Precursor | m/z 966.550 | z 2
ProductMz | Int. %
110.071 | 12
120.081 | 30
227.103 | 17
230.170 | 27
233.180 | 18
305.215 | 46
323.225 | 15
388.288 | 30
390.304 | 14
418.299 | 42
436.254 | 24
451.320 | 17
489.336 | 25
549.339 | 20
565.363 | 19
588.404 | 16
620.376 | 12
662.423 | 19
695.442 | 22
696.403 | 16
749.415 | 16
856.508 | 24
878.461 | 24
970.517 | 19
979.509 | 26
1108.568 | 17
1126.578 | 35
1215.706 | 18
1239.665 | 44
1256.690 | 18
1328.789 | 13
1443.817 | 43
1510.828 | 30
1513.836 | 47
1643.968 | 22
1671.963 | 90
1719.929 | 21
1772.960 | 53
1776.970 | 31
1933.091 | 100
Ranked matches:
  [TMTpro]-MILSTISWMGGK[TMTpro] (probable)
Modifications: a TMTpro tag on the N-terminus and a TMTpro tag on K12
Theoretical neutral mass: 1931.0870 Da
Share of listed intensity explained: 14%
Bond coverage: 6 of 11
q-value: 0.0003
Protein match: Cell cycle control protein 50A (Tmem30a, Q6AY41)
Protein positions: 277-288
Taxon: Rattus norvegicus
Precursor neutral mass: 1931.085 Da
Residues whose order the peaks leave open: S4-W8
Assigned peaks: y1 +K[TMTpro] (451.320), y3 +GG (565.363), y4 +M (696.403), b1 +[TMTpro]-M (436.254), b2 +I (549.339), b3 +L (662.423), cleaved tag (305.215)

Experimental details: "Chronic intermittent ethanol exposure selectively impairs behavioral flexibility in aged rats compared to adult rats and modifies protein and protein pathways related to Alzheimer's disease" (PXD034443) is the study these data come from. The sample comes from Rattus norvegicus. Sample details: material: hippocampus; time: aged (70 weeks old at start); tmt mix: ethanol gavage and water gavage rats; fraction: 11. The peptides come from proteins digested with trypsin. Instrument = Q Exactive HF.